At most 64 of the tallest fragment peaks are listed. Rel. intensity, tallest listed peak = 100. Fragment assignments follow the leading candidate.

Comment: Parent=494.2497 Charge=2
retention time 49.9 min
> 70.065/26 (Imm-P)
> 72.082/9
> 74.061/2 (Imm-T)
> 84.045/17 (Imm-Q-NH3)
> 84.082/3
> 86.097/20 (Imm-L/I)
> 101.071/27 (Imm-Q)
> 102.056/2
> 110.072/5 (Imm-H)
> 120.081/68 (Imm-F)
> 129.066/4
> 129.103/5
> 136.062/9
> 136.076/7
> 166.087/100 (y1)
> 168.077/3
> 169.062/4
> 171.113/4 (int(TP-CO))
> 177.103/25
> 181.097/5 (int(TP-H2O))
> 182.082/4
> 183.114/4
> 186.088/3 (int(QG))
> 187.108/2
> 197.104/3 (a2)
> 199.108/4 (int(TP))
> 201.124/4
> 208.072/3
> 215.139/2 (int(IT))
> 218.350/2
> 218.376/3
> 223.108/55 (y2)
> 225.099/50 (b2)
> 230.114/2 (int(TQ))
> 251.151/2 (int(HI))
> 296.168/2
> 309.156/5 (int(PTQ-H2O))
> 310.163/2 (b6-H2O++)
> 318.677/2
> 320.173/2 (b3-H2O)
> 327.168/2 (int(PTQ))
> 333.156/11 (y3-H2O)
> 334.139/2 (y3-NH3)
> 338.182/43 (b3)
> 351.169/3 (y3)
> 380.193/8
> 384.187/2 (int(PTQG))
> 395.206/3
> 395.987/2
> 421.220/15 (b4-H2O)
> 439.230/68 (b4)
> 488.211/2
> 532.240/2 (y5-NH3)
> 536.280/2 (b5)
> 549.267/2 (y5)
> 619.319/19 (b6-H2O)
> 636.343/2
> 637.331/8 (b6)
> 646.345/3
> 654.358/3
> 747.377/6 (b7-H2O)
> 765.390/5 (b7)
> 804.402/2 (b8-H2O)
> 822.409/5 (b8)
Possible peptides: {"SHITPTQGF": 0.99}
Modifications: none | Elemental formula: C44H66N12O14 | Share of listed intensity explained: 83% | Bonds covered: 7 of 8 | Protein match: ADP-ribosylation factor-like protein 3 (ARL3, P36405) | Location: 43-51 | Species: Homo sapiens | Observed mass: 986.485 Da | Order taken from the database: S1-H2

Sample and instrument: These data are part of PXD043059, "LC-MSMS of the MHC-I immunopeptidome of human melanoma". Biological source: Homo sapiens. Sample details: extract: MHC class I immunoprecipitated peptides. Keep in mind that nobody digested this sample with a protease before measuring it. Spectra from orbitrap.